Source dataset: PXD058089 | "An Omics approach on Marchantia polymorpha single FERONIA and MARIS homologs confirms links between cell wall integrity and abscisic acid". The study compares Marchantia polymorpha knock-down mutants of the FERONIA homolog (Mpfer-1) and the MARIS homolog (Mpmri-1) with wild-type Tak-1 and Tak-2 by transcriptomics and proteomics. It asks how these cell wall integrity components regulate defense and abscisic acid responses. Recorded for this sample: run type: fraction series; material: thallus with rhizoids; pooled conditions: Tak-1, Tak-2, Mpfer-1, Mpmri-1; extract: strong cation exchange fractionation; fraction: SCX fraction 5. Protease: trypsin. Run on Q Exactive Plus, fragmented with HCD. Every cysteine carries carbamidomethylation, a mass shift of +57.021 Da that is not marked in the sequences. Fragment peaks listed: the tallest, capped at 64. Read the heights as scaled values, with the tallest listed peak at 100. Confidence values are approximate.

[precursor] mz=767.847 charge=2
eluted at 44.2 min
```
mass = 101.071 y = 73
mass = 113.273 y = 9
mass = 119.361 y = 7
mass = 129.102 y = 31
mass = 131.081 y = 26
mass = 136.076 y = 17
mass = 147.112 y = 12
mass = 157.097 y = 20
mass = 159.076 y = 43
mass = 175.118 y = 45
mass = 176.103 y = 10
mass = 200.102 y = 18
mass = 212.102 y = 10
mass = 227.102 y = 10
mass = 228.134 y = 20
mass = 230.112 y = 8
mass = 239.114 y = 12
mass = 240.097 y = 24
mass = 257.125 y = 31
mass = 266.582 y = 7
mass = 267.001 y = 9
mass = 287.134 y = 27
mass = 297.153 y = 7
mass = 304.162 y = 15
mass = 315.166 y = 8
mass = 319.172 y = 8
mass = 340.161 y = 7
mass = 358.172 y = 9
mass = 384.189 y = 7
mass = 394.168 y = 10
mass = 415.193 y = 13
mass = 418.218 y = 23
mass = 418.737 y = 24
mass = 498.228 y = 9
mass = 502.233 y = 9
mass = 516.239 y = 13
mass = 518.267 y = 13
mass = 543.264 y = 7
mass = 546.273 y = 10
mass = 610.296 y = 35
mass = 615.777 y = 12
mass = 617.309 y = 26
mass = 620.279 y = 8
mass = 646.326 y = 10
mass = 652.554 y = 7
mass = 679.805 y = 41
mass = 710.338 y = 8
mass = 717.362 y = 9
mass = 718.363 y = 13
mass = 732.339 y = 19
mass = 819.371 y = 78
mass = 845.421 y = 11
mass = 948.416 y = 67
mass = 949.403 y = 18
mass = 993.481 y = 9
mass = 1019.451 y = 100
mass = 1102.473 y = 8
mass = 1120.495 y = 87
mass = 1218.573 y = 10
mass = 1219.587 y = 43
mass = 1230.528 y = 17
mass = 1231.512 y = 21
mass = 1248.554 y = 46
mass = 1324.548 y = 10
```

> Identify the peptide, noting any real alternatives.
SAQQTAESDAQGWR [99%]

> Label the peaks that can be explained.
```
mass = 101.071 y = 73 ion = imm(Q)
mass = 113.273 y = 9 ion = ?
mass = 119.361 y = 7 ion = ?
mass = 129.102 y = 31 ion = ?
mass = 131.081 y = 26 ion = a(2)
mass = 136.076 y = 17 ion = ?
mass = 147.112 y = 12 ion = ?
mass = 157.097 y = 20 ion = ?
mass = 159.076 y = 43 ion = b(2)
mass = 175.118 y = 45 ion = y(1)
mass = 176.103 y = 10 ion = ?
mass = 200.102 y = 18 ion = internal-AQ
mass = 212.102 y = 10 ion = internal-QT-H2O
mass = 227.102 y = 10 ion = ?
mass = 228.134 y = 20 ion = ?
mass = 230.112 y = 8 ion = internal-QT
mass = 239.114 y = 12 ion = ?
mass = 240.097 y = 24 ion = ?
mass = 257.125 y = 31 ion = internal-QQ
mass = 266.582 y = 7 ion = ?
mass = 267.001 y = 9 ion = ?
mass = 287.134 y = 27 ion = b(3)
mass = 297.153 y = 7 ion = ?
mass = 304.162 y = 15 ion = ?
mass = 315.166 y = 8 ion = ?
mass = 319.172 y = 8 ion = ?
mass = 340.161 y = 7 ion = internal-QQT-H2O
mass = 358.172 y = 9 ion = internal-QQT
mass = 384.189 y = 7 ion = ?
mass = 394.168 y = 10 ion = ?
mass = 415.193 y = 13 ion = b(4)
mass = 418.218 y = 23 ion = y(3)
mass = 418.737 y = 24 ion = ?
mass = 498.228 y = 9 ion = b(5)-H2O
mass = 502.233 y = 9 ion = ?
mass = 516.239 y = 13 ion = b(5)
mass = 518.267 y = 13 ion = ?
mass = 543.264 y = 7 ion = ?
mass = 546.273 y = 10 ion = y(4)
mass = 610.296 y = 35 ion = ?
mass = 615.777 y = 12 ion = y(11)-H2O++
mass = 617.309 y = 26 ion = y(5)
mass = 620.279 y = 8 ion = ?
mass = 646.326 y = 10 ion = ?
mass = 652.554 y = 7 ion = ?
mass = 679.805 y = 41 ion = y(12)-H2O++
mass = 710.338 y = 8 ion = ?
mass = 717.362 y = 9 ion = ?
mass = 718.363 y = 13 ion = ?
mass = 732.339 y = 19 ion = y(6)
mass = 819.371 y = 78 ion = y(7)
mass = 845.421 y = 11 ion = ?
mass = 948.416 y = 67 ion = y(8)
mass = 949.403 y = 18 ion = ?
mass = 993.481 y = 9 ion = ?
mass = 1019.451 y = 100 ion = y(9)
mass = 1102.473 y = 8 ion = ?
mass = 1120.495 y = 87 ion = y(10)
mass = 1218.573 y = 10 ion = ?
mass = 1219.587 y = 43 ion = ?
mass = 1230.528 y = 17 ion = ?
mass = 1231.512 y = 21 ion = ?
mass = 1248.554 y = 46 ion = y(11)
mass = 1324.548 y = 10 ion = ?
```

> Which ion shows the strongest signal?
m/z 1019.451 corresponds to y(9), i.e. the last 9 residues (AESDAQGWR), charge 1+.

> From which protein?
CAF17 C-terminal domain-containing protein (AXG93_3822s1140, A0A176WJW9), residues 285 to 298 (other genes whose proteins hold it: 1).